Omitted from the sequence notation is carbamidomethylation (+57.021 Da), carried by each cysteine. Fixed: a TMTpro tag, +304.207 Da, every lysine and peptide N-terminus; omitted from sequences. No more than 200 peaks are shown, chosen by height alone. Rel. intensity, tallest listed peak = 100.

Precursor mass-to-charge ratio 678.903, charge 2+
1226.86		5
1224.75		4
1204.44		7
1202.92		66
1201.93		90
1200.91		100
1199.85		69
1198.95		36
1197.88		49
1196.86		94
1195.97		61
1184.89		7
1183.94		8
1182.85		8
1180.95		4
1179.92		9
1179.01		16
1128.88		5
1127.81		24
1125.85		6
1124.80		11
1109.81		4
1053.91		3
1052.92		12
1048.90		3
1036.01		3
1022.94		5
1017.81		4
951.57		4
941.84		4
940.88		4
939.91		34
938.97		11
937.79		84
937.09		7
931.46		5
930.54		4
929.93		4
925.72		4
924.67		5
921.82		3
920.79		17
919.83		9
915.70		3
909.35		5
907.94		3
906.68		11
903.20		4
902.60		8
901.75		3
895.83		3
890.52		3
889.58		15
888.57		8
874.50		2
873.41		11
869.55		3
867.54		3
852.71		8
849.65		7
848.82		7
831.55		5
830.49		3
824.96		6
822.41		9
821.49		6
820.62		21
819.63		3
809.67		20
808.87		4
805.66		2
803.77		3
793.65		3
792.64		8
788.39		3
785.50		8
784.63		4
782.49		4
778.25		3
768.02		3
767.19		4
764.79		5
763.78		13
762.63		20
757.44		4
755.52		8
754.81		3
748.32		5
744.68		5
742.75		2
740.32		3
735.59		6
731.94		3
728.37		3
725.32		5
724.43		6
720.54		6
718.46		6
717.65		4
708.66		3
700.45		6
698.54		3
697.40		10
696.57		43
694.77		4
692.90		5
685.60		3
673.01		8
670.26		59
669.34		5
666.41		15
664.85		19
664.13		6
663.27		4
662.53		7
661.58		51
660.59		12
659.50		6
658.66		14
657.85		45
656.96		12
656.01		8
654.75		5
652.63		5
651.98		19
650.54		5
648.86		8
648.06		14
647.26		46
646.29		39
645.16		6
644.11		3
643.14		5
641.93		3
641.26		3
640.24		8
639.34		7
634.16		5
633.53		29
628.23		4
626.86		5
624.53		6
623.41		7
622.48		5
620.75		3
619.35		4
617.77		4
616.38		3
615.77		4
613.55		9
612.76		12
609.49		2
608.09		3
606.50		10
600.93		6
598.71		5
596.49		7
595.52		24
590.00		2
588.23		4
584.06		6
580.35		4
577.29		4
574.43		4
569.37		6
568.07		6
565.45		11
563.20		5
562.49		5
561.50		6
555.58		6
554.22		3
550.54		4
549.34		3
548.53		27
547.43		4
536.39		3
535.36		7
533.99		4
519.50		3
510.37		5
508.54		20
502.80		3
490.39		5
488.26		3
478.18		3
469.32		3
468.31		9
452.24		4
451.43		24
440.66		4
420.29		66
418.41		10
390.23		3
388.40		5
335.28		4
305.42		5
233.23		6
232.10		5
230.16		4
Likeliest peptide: DQITSGK, probability 99%
Modifications: only the fixed ones; Matched intensity: 24%; Protein's organism: Homo sapiens
Ions assigned:
937.79: y6
420.29: b1
670.26: prec-H2O++
661.58: b3
696.57: y4
633.53: a3
548.53: b2
595.52: y3
451.43: y1
508.54: y2
809.67: y5
762.63: b4
889.58: b6-NH3
938.97: y6 13C
906.68: b6
697.40: y4 13C
849.65: b5
596.49: y3 13C
662.53: b3 13C
452.24: y1 13C
890.52: b6-NH3 13C
549.34: b2 13C

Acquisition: The specimen is from Homo sapiens. Conditions of this sample: strain: Ramos; material: cells. Proteolytic enzyme: trypsin. These are CID spectra. Fragment m/z values are accurate only to about 0.5.